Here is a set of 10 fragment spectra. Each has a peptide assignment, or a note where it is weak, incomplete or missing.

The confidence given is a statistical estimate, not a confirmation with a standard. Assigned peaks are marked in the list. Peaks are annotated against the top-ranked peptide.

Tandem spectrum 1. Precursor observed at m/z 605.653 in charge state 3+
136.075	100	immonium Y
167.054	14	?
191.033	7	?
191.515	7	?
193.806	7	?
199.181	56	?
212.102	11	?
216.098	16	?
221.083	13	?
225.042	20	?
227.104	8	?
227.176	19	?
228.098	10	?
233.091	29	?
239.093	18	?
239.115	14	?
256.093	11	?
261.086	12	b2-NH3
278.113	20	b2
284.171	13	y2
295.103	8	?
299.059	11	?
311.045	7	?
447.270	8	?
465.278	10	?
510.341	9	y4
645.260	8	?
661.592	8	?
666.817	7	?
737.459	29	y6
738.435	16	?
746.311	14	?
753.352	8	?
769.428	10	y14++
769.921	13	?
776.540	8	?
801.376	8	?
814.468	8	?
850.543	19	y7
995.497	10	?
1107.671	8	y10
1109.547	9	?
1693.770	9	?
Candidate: YNPEGM[Oxidation]SGIINIILHK
Match probability: 90%
Runners-up: none found
Measured neutral mass: 1813.937 Da

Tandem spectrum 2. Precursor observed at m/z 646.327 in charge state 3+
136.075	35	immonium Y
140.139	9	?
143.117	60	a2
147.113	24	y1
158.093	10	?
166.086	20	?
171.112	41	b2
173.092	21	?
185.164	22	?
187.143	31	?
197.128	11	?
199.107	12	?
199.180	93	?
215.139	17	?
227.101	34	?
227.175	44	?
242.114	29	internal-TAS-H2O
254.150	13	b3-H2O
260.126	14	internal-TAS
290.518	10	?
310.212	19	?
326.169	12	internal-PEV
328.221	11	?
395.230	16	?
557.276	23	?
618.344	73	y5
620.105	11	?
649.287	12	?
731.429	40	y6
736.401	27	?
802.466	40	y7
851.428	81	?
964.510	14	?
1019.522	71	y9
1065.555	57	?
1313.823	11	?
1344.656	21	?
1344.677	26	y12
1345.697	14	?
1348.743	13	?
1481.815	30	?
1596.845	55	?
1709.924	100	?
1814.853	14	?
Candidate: AVTASYPEVGC[Carbamidomethyl]AITQELK
Match probability: 90%
Runners-up: none found
Measured neutral mass: 1935.959 Da

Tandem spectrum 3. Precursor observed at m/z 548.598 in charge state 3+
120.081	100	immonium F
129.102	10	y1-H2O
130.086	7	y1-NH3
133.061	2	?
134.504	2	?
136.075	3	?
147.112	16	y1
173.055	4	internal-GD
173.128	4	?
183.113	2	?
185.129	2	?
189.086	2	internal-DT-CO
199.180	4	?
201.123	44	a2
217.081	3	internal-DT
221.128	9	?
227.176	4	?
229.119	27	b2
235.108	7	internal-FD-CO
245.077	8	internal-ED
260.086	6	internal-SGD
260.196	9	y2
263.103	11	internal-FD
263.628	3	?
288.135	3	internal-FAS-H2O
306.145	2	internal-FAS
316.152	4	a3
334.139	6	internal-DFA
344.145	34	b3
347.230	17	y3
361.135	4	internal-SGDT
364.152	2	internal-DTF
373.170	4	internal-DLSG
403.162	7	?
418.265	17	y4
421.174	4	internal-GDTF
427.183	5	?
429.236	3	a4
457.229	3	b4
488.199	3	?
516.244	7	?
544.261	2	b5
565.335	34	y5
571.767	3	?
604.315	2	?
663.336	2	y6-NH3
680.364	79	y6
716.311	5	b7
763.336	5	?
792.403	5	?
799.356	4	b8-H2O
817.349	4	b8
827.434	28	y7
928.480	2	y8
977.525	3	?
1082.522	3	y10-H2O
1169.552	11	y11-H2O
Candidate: VEDLSGDTFDFASLK
Match probability: 99%
Runners-up: none found
Measured neutral mass: 1642.772 Da

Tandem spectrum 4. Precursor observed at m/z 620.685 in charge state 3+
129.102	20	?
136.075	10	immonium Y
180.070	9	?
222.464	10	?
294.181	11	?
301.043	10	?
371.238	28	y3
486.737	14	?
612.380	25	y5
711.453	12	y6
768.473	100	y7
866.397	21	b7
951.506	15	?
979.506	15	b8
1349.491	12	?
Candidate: KYNIMSEILGVQIPVR
Match probability: 90%
Runners-up: none found
Taxon: Flavobacterium johnsoniae
Measured neutral mass: 1859.033 Da

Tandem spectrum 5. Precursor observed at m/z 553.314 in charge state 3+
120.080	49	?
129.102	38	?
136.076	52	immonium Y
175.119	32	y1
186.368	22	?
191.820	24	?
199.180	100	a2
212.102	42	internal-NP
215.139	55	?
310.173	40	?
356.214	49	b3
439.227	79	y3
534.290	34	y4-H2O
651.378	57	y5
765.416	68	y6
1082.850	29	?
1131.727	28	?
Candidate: ILELNPNVNVIYTR
Match probability: 90%
Runners-up: none found
Taxon: Flavobacterium johnsoniae
Measured neutral mass: 1656.920 Da

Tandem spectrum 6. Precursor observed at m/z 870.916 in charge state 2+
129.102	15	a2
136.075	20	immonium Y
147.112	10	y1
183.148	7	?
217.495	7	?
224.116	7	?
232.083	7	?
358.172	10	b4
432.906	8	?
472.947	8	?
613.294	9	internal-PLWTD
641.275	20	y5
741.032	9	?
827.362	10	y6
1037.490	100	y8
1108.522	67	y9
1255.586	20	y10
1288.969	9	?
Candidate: VGNSQFAPLWTDYDK
Match probability: 99%
Runners-up: none found
Taxon: Flavobacterium johnsoniae
Measured neutral mass: 1739.817 Da

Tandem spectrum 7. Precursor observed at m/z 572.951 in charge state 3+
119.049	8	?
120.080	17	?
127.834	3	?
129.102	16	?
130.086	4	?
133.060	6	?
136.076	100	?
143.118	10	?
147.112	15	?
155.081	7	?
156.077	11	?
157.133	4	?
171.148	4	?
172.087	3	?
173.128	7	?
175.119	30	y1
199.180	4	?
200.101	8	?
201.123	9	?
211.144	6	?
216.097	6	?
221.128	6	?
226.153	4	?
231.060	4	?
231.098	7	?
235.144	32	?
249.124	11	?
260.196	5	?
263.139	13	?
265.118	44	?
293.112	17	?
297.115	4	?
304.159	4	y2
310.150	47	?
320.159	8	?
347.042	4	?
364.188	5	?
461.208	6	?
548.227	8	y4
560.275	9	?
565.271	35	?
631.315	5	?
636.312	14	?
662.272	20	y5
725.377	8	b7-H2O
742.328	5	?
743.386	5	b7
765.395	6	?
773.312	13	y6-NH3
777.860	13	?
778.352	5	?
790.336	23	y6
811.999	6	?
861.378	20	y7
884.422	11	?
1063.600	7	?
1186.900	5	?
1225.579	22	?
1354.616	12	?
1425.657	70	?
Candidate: LTNETLALAQNDEER
Match probability: 99%
Runners-up: none found
Taxon: Flavobacterium johnsoniae
Measured neutral mass: 1715.831 Da

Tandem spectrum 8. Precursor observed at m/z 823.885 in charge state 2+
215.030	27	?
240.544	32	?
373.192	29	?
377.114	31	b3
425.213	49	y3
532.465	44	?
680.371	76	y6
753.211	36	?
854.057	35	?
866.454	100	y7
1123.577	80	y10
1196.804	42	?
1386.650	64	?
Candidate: NM[Oxidation]DFGSLWAALSYR
Match probability: 90%
Runners-up: none found
Taxon: Flavobacterium johnsoniae
Measured neutral mass: 1645.755 Da

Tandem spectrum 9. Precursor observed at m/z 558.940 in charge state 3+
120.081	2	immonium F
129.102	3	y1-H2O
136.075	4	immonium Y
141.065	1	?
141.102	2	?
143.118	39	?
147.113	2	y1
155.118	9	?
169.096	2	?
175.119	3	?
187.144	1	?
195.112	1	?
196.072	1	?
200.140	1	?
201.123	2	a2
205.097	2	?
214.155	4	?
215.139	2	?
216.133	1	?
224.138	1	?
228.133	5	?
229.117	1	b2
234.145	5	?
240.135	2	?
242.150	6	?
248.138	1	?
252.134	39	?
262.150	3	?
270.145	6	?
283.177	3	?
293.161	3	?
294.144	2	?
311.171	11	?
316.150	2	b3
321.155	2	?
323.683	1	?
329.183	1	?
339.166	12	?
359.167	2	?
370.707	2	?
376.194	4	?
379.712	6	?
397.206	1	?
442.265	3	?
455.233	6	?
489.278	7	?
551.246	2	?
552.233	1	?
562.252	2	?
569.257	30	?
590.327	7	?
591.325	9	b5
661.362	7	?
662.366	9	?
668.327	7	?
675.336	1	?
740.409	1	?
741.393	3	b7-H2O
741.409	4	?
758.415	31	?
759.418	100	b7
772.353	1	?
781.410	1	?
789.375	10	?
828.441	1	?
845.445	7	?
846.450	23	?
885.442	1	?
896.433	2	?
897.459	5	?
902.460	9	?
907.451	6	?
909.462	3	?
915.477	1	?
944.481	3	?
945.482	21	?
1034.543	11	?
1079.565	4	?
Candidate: VESFKAPEM[Oxidation]DSKYK
Match probability: 80%
Runners-up: something unlisted, probability 20%
Measured neutral mass: 1673.798 Da

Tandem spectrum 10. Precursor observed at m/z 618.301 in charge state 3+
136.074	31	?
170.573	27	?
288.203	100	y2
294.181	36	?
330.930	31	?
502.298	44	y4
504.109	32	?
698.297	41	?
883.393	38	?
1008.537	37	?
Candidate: VNPDGTFDPNFFVDLR
Match probability: 60%
Runners-up: something unlisted, probability 40%
Measured neutral mass: 1851.881 Da

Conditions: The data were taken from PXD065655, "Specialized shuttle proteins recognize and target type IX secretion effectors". Sample organism: Flavobacterium johnsoniae. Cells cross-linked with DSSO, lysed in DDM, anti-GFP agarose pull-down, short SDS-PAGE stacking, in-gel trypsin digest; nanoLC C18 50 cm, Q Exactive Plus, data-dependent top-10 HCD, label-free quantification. Enzymatic digestion was performed using trypsin. Measurements were performed with Q Exactive Plus as the instrument. Multiply charged fragments may be listed at their singly charged m/z, since the data were charge-deconvoluted.